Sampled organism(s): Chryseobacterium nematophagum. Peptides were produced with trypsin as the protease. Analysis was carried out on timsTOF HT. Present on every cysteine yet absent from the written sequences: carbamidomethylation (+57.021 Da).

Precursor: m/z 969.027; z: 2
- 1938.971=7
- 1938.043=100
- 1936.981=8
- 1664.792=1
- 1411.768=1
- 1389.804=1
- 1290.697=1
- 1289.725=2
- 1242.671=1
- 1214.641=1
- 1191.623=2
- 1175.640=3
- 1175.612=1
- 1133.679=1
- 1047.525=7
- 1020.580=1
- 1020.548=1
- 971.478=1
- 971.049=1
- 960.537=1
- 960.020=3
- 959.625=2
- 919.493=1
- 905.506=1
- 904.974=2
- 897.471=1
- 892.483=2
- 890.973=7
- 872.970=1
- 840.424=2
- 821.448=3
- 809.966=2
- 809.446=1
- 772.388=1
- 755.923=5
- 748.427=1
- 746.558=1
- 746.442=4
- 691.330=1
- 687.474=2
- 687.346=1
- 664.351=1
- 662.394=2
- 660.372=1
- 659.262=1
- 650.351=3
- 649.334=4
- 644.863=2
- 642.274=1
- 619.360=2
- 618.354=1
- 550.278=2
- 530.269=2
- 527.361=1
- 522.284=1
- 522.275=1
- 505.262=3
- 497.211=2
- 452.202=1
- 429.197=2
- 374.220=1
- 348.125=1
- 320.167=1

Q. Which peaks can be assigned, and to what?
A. 1047.525 (y9) | 890.973 (y15^2) | 746.442 (y6) | 649.334 (b6) | 960.020 (precursor-18^2) | 505.262 (y4) | 1175.640 (y10) | 550.278 (b5) | 644.863 (y11^2) | 1191.623 (b11) | 809.446 (y14^2) | 522.275 (a5) | 320.167 (b3) | 618.354 (y5)

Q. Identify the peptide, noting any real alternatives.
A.
1. GVYMVVIKQ(deam)GDKIQTEK 95%

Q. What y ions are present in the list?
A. y4, y5, y6, y9, y10, y11, y14 and y15.

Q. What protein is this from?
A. T9SS C-terminal target domain-containing protein (D1631_04230, A0A3M7TG58), residues 835 to 851; number of other genes with the same peptide: 1.

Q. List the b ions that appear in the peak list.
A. b3, b5, b6 and b11.

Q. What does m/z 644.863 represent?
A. The m/z 644.863 peak is y11^2, meaning the last 11 residues (IKQGDKIQTEK), charge 2+.